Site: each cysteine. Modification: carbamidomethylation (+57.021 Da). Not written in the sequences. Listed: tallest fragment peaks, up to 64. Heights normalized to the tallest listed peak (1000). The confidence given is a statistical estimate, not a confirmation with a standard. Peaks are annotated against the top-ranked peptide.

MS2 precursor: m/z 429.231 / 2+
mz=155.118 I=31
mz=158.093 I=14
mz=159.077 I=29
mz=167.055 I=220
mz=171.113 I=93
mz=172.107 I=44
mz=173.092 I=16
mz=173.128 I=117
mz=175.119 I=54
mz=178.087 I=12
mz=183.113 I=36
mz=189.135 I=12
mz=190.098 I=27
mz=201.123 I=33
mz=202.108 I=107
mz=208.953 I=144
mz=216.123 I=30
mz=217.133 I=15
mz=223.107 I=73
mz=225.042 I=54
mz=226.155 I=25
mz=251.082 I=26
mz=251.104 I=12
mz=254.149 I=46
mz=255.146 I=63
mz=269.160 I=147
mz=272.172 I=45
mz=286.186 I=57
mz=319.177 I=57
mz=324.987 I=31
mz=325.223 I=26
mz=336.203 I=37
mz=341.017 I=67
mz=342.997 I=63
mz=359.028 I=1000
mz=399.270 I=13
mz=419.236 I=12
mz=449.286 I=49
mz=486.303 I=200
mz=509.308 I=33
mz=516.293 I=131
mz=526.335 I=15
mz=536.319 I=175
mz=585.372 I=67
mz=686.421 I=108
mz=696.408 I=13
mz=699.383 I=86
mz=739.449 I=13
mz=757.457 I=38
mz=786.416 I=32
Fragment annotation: 189.135 y1; 336.203 y2; 449.286 y3; 536.319 y4; 699.383 y5; 786.416 y6; 159.077 b2; 172.107 y1-NH3; 319.177 y2-NH3
ID: ASYSLFR[+14.0157] (very weak, 35%); another sequence or form (moderate, 65%)

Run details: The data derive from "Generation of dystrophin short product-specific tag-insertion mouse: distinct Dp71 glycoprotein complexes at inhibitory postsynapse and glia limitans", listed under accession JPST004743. Sample source (organism): Mus musculus. Peptides were produced with trypsin as the protease. Instrument: Q Exactive (fragmentation by HCD).